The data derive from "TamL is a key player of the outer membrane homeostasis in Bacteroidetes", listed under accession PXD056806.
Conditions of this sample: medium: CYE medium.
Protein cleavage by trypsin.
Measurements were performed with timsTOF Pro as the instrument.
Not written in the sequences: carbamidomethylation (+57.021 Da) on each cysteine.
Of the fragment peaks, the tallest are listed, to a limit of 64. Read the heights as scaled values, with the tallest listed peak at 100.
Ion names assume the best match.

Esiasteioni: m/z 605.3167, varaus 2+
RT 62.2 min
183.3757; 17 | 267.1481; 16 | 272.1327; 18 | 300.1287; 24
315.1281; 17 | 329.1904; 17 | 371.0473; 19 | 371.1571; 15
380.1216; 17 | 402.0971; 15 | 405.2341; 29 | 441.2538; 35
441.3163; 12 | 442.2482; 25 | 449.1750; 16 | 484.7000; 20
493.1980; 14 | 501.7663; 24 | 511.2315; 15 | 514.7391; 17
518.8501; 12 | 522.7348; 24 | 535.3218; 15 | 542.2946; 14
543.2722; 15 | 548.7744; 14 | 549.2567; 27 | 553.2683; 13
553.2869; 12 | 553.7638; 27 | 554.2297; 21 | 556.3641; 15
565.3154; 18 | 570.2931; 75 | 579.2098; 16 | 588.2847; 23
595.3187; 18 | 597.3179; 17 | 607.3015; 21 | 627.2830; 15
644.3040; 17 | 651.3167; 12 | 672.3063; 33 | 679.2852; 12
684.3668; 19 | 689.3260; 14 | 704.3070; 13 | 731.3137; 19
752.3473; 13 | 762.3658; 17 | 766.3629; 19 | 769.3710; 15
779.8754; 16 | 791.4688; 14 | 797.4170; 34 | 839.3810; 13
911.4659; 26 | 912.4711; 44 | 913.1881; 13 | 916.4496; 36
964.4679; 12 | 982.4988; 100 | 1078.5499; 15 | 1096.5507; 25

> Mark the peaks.
982.4988  y8
570.2931  y4
916.4496  b8
441.2538  y3
797.4170  y6
911.4659  y7
1096.5507  y9
300.1287  int. NAN
769.3710  b7
548.7744  y9++
752.3473  b7-NH3
553.2683  y4-NH3

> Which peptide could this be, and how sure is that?
LNANNIEFFK
Chance of being right: 0.99

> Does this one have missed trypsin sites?
No site was missed.

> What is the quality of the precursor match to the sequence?
Referenced to the computed m/z of 605.3168, the error is -0.1 ppm.

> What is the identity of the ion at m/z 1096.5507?
For m/z 1096.5507, the assignment is y9: the last 9 residues (NANNIEFFK), charge 1+.